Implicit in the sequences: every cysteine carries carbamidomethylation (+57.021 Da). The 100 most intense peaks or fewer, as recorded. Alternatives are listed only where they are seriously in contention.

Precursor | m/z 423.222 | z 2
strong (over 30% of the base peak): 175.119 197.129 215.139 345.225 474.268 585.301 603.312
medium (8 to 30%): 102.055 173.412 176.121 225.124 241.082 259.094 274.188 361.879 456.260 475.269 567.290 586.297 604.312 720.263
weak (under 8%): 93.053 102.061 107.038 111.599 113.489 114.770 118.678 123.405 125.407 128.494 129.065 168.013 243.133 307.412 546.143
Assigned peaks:
175.119 y1 +R
274.188 y2 +V
345.225 y3 +A
474.268 y4 +E
603.312 y5 +E
243.133 b2 +EL
456.260 y4-H2O
585.301 y5-H2O
225.124 b2-H2O
102.055 a1
215.139 a2
241.082 int EE-H2O
259.094 int EE
176.121 y1 13C
475.269 y4 13C
604.312 y5 13C
Leading candidate: ELEEAVR - 95%
Chemical formula: C35H60N10O14 | Calculated monoisotopic mass: 844.4290 Da | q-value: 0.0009 | Protein match: Uncharacterized protein (FEAC_03250, A0A0D8FXF9) | Taxon: Ferrimicrobium acidiphilum

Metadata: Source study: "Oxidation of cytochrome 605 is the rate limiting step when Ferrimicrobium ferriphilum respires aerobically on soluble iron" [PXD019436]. Sample species: Ferrimicrobium acidiphilum DSM 19497. Conditions of this sample: strain: DSM 19497; material: cells. Proteins were digested with trypsin. Instrument used: Orbitrap Fusion. Fragmentation used: HCD.